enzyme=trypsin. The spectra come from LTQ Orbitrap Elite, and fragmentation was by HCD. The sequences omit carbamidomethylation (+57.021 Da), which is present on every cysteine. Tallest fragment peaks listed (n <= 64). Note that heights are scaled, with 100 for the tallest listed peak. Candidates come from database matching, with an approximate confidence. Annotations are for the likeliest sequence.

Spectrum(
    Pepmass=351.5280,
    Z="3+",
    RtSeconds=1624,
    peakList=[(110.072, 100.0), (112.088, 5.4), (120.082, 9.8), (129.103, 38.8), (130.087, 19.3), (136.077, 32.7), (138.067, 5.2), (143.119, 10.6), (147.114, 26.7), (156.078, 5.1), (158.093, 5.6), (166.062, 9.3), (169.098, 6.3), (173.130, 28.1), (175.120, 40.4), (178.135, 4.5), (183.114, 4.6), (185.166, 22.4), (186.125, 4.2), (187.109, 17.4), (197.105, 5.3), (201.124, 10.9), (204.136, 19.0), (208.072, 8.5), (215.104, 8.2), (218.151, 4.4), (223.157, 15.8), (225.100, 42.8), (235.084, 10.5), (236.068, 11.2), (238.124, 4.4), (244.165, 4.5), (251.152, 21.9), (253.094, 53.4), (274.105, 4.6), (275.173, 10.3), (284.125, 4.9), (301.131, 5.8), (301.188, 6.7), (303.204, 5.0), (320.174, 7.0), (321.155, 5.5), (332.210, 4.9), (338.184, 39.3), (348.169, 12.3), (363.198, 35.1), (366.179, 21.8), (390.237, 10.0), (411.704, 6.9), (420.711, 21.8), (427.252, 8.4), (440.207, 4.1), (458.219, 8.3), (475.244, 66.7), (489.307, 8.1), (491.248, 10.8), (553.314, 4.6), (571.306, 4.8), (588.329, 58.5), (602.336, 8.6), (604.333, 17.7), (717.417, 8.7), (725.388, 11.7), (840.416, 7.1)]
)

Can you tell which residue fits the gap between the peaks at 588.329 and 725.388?
The gap comes to 137.059. The residue that fits is histidine (H), residue mass 137.059.

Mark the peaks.
175.120 (y1 +R), 338.184 (y2 +Y), 475.244 (y3 +H), 238.124 (y3++), 588.329 (y4 +L), 725.388 (y5 +H), 363.198 (y5++), 840.416 (y6 +D), 420.711 (y6++), 158.093 (y1-NH3), 320.174 (y2-H2O), 321.155 (y2-NH3), 458.219 (y3-NH3), 571.306 (y4-NH3), 411.704 (y6-H2O++), 185.166 (a2), 223.157 (internal HL-CO), 225.100 (internal DH-CO), 251.152 (internal HL), 253.094 (internal DH), 301.131 (internal HY), 366.179 (internal IDH), 110.072 (H immonium), 112.088 (R-NH3 immonium), 136.077 (Y immonium)

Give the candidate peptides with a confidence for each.
VIDHLHYR (very high, 99%)

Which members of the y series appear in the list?
y1, y2, y3, y4, y5 and y6.

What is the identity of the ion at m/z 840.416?
The ion at m/z 840.416 is y6, corresponding to the last 6 residues (DHLHYR), charge 1+.

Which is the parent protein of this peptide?
Rex2p (REX2, A0A1D8PGG3), residues 148 to 155.